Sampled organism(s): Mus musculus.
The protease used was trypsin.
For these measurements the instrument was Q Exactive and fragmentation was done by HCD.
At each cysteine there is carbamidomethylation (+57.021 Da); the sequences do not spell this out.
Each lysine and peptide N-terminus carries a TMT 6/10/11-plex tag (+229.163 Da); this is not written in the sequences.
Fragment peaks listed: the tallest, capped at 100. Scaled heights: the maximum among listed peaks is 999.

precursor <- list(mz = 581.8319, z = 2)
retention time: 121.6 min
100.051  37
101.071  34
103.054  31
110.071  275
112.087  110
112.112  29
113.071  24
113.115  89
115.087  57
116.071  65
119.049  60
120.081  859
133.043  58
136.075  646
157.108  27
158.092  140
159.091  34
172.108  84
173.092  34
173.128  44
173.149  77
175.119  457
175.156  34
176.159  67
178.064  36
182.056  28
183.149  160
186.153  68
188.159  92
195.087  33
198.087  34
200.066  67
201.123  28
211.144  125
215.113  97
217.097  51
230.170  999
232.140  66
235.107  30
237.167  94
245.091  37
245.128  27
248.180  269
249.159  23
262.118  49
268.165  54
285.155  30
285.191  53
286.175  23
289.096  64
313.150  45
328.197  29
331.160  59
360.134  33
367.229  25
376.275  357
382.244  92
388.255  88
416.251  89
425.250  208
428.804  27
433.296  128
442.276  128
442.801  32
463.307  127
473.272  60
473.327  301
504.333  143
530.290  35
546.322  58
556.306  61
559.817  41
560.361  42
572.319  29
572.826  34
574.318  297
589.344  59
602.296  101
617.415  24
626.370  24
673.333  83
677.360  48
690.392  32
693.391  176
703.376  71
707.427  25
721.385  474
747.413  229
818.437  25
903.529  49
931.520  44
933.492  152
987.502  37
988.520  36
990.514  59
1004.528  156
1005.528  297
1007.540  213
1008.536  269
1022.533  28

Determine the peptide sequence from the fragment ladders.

A neutral mass of 1161.649 Da follows from the precursor at m/z 581.8319 with charge 2+.

y series, C-terminal end first, starting from the mass of water plus a proton (19.018):
y1 175.119: +156.101 = R
y2 232.140: +57.021 = G
y4 442.276: +210.136 = a gap that could be L/I + P
y5 589.344: +147.068 = F
y6 690.392: +101.048 = T
y7 747.413: +57.021 = G
MH+ minus the last y ion: 415.24 = W with the terminal +229.16

The b series goes from the N-terminus, and its starting value is a proton (1.007):
b1 416.251: +415.244 = W with the terminal +229.16
b2 473.272: +57.021 = G
b3 574.318: +101.046 = T
b4 721.385: +147.067 = F
b5 818.437: +97.052 = P
b6 931.520: +113.083 = L/I
Beyond the last b ion, up to the whole peptide (MH+, less water): 213.13 = a gap that could be G + R, or N + V

Peptide match WGTFPLGR; calc. mass 1161.650 Da. The mass differences alone cannot distinguish L from I.

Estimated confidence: 99%
Peak assignments: 230.170 = tag ion | 120.081 = immonium F | 721.385 = b4 | 175.119 = y1 | 574.318 = b3 | 747.413 = y7 | 425.250 = y4-NH3 | 693.391 = a4 | 158.092 = y1-NH3 | 442.276 = y4 | 112.087 = immonium R-NH3 | 215.113 = y2-NH3 | 416.251 = b1 | 388.255 = a1 | 703.376 = b4-H2O | 232.140 = y2 | 556.306 = b3-H2O | 473.272 = b2 | 589.344 = y5 | 546.322 = a3 | 268.165 = internal PLG | 903.529 = a6 | 931.520 = b6 | 572.826 = precursor-H2O^2+ | 159.091 = immonium W | 690.392 = y6 | 328.197 = y3-NH3 | 572.319 = y5-NH3 | 157.108 = y1-H2O | 818.437 = b5